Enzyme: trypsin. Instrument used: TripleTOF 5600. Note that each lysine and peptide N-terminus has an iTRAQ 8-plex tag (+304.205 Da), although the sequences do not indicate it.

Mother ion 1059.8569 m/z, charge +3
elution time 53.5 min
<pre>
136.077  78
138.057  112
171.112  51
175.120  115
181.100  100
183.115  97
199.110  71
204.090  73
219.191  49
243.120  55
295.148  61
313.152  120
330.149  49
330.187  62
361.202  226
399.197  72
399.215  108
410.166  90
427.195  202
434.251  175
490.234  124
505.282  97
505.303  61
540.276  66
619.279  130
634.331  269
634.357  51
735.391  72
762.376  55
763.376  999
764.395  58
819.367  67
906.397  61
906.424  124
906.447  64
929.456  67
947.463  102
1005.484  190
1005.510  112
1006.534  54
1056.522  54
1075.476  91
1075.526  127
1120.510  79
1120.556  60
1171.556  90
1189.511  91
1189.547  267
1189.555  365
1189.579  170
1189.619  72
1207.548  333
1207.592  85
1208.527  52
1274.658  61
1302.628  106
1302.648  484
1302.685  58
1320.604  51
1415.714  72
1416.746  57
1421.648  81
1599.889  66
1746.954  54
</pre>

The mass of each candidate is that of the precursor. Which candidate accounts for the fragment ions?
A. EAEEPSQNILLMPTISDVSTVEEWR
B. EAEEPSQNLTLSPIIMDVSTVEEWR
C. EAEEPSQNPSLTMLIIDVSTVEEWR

Answer: A (EAEEPSQNILLMPTISDVSTVEEWR).

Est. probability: 99%
Annotated peaks:
175.120,y1
181.100,y2++
361.202,y2
434.251,b1
490.234,y3
505.282,b2
540.276,int. PSQNI
619.279,y4
634.331,b3
763.376,b4
906.424,y7
929.456,b6-H2O
947.463,b6
1005.510,y8
1075.526,b7
1120.510,y9
1171.556,b8-H2O
1189.547,y10-H2O
1189.555,b8
1207.548,y10
1302.628,y11-H2O
1302.648,b9
1415.714,b10